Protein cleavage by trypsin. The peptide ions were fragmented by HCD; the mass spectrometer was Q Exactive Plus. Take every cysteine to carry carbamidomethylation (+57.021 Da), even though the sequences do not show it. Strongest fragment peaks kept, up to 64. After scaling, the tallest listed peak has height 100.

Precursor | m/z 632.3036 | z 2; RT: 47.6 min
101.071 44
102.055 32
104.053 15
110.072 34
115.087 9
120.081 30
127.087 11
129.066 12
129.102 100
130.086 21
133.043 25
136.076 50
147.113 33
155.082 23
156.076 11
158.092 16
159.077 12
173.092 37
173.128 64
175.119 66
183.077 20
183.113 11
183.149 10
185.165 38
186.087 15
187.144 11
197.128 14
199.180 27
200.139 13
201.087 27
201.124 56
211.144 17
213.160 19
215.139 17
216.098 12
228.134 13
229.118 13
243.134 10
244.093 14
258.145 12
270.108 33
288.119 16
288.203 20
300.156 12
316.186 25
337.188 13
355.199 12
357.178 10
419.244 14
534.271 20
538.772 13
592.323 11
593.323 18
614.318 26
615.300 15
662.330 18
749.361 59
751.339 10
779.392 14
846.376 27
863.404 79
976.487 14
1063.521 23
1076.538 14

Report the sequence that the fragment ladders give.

The precursor at m/z 632.3036 with charge 2+ has a neutral mass of 1262.593 Da.

y fragments, read from the C-terminus, starting with one water and one proton (19.018):
y1 175.119: +156.101 = R
y2 288.203: +113.084 = L/I
y3 419.244: +131.041 = M
y4 534.271: +115.027 = D
y5 662.330: +128.059 = Q
y6 749.361: +87.031 = S
y7 863.404: +114.043 = N
y8 976.487: +113.083 = L/I
y9 1063.521: +87.034 = S
Difference between MH+ and the last y ion: 200.08 = possibly A + E

b series read N-terminus first; origin at a proton (1.007):
b2 201.087: +200.080 = possibly A + E
b3 288.119: +87.032 = S

These singly charged ions give only part of the sequence: [gap 200.080]SLNSQDMLR. Leu and Ile weigh the same, so both are written L.

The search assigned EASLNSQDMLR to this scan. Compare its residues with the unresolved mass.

The gap of 200.080 is EA, calculated 200.080.
Calculated mass 1262.593 Da; observed 1262.593 Da.

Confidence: 0.99
Interpreted peaks:
imm Q	101.071
a1	102.055
imm M	104.053
y1-NH3	158.092
a2	173.092
y1	175.119
b2-H2O	183.077
b2	201.087
b3-H2O	270.108
b3	288.119
y2	288.203
y3	419.244
y4	534.271
y5	662.330
y6	749.361
y7-NH3	846.376
y7	863.404
y8	976.487
y9	1063.521